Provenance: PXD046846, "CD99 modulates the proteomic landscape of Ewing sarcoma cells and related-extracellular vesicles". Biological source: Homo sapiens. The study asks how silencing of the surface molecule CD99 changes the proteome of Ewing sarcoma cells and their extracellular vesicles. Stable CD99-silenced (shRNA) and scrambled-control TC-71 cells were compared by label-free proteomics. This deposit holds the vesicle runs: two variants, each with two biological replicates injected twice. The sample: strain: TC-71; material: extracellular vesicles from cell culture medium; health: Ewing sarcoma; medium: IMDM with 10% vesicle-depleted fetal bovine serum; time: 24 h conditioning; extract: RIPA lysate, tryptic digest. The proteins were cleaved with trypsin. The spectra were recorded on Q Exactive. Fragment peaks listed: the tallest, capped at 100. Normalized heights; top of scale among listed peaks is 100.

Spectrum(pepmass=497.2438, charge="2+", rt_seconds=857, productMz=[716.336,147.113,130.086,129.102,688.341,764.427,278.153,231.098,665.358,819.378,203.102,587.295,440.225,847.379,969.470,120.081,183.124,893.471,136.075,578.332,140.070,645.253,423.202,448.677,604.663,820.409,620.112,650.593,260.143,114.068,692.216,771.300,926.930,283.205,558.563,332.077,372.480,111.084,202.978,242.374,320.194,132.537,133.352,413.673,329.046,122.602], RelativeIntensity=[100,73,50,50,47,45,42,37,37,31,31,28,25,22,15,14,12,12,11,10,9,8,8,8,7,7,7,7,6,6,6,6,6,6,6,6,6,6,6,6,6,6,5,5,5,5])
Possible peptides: {"[+26.0157]-RQEFEMK": "85%"}
Mods: an acetaldehyde adduct on the N-terminus | Calculated monoisotopic mass: 992.4750 Da | Precursor error: -1.9 ppm | Intensity explained: 59% | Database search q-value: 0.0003 | From protein: Alpha-2-macroglobulin (A2M, Q7SIH1) | Protein positions: 313-319 | Protein's organism: Bos taurus | Residues whose order the peaks leave open: Q2-E3
Marked peaks: 120.08 imm. F, 129.10 y1-18, 130.09 y1-17, 147.11 y1, 183.12 b1, 260.14 y2-18, 278.15 y2, 423.20 b3-17, 440.23 b3, 587.30 b4, 688.34 a5, 716.34 b5, 819.38 a6, 847.38 b6